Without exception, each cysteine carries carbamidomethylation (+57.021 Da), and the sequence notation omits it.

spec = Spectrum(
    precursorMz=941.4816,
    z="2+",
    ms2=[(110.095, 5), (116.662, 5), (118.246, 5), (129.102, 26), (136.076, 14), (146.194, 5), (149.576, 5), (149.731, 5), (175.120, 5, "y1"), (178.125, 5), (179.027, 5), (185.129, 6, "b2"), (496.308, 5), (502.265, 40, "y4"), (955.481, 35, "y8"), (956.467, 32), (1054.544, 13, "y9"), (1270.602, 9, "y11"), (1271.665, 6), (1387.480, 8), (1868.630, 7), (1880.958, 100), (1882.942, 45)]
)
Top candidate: LAAEGGLSEVPLQDPETR
Match confidence: highly likely
Mods: none
Formula: C80H132N22O30
Bond coverage: 6 of 17
Protein match: Uncharacterized protein (Tb09.160.5620, Q38EI6)
Species: Trypanosoma brucei
Precursor neutral mass: 1880.949 Da
Order not fixed by the main ion series: L1-A2, A3-L7, S8-E9, P11-D14, P15-T17

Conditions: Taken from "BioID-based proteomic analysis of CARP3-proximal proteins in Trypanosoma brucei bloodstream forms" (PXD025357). Sample source (organism): Trypanosoma brucei. BioID streptavidin enrichment; short SDS-PAGE single band, reduction, alkylation, in-gel trypsin digest; nanoLC C18 108 min gradient on Q Exactive, positive mode, top-12 data-dependent HCD. Recorded for this sample: material: cells; time: bloodstream form. The proteins had been digested by trypsin. The instrument in this experiment was Q Exactive. Peaks come from MaxQuant's processed lists, in which most multiply charged fragments are given as 1+.